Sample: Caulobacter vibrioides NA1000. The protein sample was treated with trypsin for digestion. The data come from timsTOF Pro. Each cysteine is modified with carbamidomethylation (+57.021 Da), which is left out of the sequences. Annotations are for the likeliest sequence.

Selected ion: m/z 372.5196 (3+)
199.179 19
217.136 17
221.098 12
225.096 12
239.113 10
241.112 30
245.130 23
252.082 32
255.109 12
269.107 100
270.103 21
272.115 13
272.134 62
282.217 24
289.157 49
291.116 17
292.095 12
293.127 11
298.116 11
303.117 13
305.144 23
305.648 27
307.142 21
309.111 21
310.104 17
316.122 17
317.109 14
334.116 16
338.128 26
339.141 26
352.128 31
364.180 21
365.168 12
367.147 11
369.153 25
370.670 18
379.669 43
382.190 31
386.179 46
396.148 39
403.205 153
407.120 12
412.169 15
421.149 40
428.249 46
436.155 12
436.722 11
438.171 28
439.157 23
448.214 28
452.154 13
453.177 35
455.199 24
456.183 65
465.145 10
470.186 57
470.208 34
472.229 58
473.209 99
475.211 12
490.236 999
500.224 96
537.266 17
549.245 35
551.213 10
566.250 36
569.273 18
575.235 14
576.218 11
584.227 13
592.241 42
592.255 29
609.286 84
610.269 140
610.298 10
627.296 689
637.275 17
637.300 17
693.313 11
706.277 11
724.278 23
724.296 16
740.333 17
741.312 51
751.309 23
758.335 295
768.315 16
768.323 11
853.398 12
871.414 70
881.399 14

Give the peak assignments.
ion	m/z
y2 +NR	289.157
y3 +N	403.205
y4 +S	490.236
y5 +H	627.296
y6 +M	758.335
y6(2+)	379.669
y7 +L	871.414
b2 +ML	245.130
y2-NH3	272.134
y3-NH3	386.179
y4-H2O	472.229
y4-NH3	473.209
y5-H2O	609.286
y5-NH3	610.269
y5-H2O(2+)	305.144
y6-H2O	740.333
y6-NH3	741.312
y6-H2O(2+)	370.670
y7-H2O	853.398
a2	217.136
internal HS	225.096
internal MH-CO	241.112
internal MH	269.107
internal SNN	316.122
internal HSN	339.141
internal LMH	382.190

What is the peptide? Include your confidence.
1. MLLMHSNNR	very high